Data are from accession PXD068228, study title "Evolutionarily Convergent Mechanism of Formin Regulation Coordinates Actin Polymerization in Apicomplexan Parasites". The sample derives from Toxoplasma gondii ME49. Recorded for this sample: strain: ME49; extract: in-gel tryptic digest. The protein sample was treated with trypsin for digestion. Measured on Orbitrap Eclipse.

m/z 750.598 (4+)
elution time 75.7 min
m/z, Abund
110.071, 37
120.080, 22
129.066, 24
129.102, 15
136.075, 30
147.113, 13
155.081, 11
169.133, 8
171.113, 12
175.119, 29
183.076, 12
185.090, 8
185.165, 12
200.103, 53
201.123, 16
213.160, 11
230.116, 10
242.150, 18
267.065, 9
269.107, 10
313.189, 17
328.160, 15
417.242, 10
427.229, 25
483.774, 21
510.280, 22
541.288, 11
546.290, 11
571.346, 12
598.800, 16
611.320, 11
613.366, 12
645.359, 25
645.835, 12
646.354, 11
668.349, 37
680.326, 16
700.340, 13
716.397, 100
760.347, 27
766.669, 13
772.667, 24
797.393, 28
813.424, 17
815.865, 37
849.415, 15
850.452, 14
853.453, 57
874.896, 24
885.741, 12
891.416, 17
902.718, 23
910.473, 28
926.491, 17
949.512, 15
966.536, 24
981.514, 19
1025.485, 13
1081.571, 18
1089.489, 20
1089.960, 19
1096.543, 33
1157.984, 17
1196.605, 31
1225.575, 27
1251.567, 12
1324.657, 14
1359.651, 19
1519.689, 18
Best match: GAAQLLMHGGADETQC[Carbamidomethyl]YDDLHAVELER
How sure: firm
Close rivals: none close
Formula: C125H195N37O45S2 | Intensity explained: 61% | Bond coverage: 17 of 26 | Protein: Ras family protein (TGME49_249170, A0A125YIX5) | Protein positions: 56-82 | Taxon: Toxoplasma gondii
Peak annotations: 110.071 imm. H | 129.066 b2 | 136.075 imm. Y | 171.113 int. AV | 175.119 y1 | 200.103 b3 | 230.116 int. TQ | 242.150 int. QL | 269.107 int. MH | 313.189 int. AQL | 328.160 b4 | 417.242 y3 | 427.229 y7++ | 483.774 y8++ | 541.288 y9++ | 546.290 y4 | 598.800 y10++ | 645.359 y5 | 668.349 b7-NH3 | 680.326 y11++ | 716.397 y6 | 760.347 y12++ | 815.865 y13-NH3++ | 853.453 y7 | 874.896 y14++ | 891.416 y23+++ | 949.512 y8-NH3 | 966.536 y8 | 1081.571 y9 | 1089.489 y19++ | 1157.984 y20++ | 1196.605 y10 | 1251.567 b13 | 1359.651 y11 | 1519.689 y12